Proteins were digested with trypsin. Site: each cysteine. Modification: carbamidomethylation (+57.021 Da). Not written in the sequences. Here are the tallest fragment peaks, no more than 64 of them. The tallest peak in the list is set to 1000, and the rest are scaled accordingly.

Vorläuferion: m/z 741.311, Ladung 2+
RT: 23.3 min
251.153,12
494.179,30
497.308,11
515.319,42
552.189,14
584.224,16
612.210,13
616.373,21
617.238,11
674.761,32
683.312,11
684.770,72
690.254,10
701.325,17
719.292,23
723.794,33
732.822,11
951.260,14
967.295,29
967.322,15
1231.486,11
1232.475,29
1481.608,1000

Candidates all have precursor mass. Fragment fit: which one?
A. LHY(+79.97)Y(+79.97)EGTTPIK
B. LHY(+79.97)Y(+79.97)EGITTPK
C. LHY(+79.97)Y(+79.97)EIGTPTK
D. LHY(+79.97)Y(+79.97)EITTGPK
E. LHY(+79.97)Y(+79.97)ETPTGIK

E

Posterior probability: 98%
Peak annotations: 251.153 [b2] | 494.179 [b3] | 497.308 [y5-H2O] | 515.319 [y5] | 616.373 [y6] | 684.770 [y10++] | 967.295 [b6] | 1231.486 [y9] | 1481.608 [parent]